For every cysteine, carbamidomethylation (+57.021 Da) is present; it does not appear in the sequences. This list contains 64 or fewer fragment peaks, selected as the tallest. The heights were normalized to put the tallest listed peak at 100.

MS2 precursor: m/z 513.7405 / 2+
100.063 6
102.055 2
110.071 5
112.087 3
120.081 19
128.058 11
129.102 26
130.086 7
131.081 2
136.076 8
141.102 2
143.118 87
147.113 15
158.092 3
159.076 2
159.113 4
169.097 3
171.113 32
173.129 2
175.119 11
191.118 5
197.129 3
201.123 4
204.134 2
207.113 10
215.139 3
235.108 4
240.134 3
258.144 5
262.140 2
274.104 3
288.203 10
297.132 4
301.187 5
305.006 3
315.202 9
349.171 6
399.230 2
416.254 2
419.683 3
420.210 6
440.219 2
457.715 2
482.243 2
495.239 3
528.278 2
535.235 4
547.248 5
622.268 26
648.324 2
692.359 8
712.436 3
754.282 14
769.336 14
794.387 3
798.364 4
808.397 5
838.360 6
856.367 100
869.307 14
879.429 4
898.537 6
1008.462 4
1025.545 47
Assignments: 147.113 is y1, 262.140 is y2, 349.171 is y3, 420.210 is y4, 535.235 is y5, 622.268 is y6, 769.336 is y7, 856.367 is y8, 171.113 is b2, 258.144 is b3, 129.102 is y1-18, 130.086 is y1-17, 838.360 is y8-18, 419.683 is y8-18^2, 240.134 is b3-18, 143.118 is a2, 131.081 is int(AS-28), 159.076 is int(AS), 207.113 is int(SF-28), 235.108 is int(SF), 274.104 is int(SDA), 120.081 is imm. F
Potential peptides:
1) AVSFSDASDK (0.99)
Error: -0.1 ppm; Matched intensity: 61%; Cleavages seen: 8 of 9; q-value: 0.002; Peptide ends: one end was not made by the enzyme; Residues the ladder does not order: A1-V2

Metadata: Derived from Nicotiana benthamiana. Sample details: material: leaf nuclear fractions and isolated Cajal bodies; extract: fluorescence-activated sorted nuclei and particles, crosslink reversed; method: label-free, Orbitrap Exploris 480, top20 HCD; pooled peak list. Enzyme used for proteolysis: trypsin. Charge deconvolution was applied to those fragments whose charge was readable.